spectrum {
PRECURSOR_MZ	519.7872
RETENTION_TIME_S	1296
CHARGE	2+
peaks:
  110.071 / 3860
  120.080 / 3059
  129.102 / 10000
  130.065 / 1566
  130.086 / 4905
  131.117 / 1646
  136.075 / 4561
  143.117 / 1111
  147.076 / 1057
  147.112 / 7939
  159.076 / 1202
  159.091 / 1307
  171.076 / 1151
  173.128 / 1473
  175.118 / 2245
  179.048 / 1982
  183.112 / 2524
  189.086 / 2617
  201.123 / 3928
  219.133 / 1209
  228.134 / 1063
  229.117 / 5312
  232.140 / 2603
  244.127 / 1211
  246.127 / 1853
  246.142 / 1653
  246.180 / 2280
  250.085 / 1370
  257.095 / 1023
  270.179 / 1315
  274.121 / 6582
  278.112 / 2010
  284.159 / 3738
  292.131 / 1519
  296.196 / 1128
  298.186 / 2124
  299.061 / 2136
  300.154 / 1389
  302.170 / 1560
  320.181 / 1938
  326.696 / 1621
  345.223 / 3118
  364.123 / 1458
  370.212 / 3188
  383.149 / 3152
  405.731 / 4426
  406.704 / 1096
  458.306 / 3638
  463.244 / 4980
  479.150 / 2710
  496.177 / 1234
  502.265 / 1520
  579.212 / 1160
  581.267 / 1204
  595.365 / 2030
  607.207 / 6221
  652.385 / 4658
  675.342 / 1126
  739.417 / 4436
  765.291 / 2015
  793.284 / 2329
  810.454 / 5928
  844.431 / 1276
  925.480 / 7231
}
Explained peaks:
110.071  imm H
175.118  y1
201.123  a2
229.117  b2
232.140  y2
298.186  y5²⁺
300.154  b3
326.696  y6²⁺
345.223  y3
370.212  y7²⁺
405.731  y8²⁺
458.306  y4
463.244  y9²⁺
581.267  b6
595.365  y5
652.385  y6
739.417  y7
810.454  y8
925.480  y9
Match: IDASGHLLGR (secure)
Modifications: none
Molecular formula: C44H75N15O14
Calculated monoisotopic mass: 1037.5618 Da
From protein: Large ribosomal subunit protein uL13 (LOC116306645, A0A6P8IZI8)
Position in protein: 9-18
Cleavage: one end was not made by the enzyme

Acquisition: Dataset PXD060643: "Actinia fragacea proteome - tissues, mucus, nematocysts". Sample from Actinia fragacea. Experimental condition: extract: SDT buffer protein extract, trypsin digest. Digestion: trypsin. The spectra come from Q Exactive HF, and fragmentation was by HCD.